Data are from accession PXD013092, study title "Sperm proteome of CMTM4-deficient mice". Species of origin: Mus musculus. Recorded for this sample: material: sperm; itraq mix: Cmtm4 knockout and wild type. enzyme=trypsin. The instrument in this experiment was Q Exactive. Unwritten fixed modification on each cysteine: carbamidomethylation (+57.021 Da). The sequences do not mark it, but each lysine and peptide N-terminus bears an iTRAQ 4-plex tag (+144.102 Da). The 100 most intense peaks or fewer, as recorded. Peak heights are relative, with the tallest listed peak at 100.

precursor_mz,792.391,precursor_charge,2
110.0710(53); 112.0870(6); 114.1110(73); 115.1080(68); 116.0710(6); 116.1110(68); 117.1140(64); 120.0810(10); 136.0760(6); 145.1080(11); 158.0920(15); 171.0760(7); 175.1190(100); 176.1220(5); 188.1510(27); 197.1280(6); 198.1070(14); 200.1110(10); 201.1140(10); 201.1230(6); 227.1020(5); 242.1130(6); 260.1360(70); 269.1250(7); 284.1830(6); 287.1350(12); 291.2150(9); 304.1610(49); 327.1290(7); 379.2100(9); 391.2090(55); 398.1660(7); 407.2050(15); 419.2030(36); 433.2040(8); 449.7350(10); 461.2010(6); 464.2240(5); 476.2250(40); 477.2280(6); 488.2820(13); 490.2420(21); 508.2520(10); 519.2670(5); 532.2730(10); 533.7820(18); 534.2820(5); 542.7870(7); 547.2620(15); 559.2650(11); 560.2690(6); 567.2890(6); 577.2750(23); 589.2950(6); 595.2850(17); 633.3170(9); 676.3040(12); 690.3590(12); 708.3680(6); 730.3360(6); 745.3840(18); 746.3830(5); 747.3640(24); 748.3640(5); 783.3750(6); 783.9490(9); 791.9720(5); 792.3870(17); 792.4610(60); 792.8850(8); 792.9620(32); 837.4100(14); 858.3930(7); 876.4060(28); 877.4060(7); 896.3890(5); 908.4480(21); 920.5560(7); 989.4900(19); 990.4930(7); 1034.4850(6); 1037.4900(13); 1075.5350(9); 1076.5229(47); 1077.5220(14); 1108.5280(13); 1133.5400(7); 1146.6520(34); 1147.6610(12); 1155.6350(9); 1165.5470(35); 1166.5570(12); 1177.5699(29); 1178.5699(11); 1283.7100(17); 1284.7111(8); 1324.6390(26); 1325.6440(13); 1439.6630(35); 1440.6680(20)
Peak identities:
immonium R-NH3: 112.09
reporter: 114.11
reporter: 115.11
reporter: 116.11
reporter: 117.11
immonium F: 120.08
intact tag: 145.11
y1-NH3: 158.09
y1: 175.12
y1 M+1: 176.12
SL internal: 201.12
b1: 260.14
y2-NH3: 287.14
y2: 304.16
a2: 379.21
b2: 407.21
y3: 433.20
b3-H2O: 490.24
b3: 508.25
y4: 532.27
a4: 567.29
b4-H2O: 577.28
b4: 595.29
y5: 633.32
b5-H2O: 690.36
b5: 708.37
y6-NH3: 730.34
y6: 747.36
y6 M+1: 748.36
prec-H2O++: 783.38
prec++: 792.39
prec++ M+1: 792.89
b6: 837.41
y7-H2O: 858.39
y7: 876.41
y7 M+1: 877.41
y8: 989.49
y8 M+1: 990.49
b8-H2O: 1034.49
y9: 1076.52
y9 M+1: 1077.52
y10: 1177.57
y10 M+1: 1178.57
y11: 1324.64
y11 M+1: 1325.64
Shortlist:
  DFTSLENTVEER - 0.90
Modifications: only the fixed ones | Monoisotopic mass: 1582.7597 Da | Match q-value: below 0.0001 | Protein match: Cytoskeleton-associated protein 4 (Ckap4, Q8BMK4) | Position in protein: 208-219 | Measured neutral mass: 1582.767 Da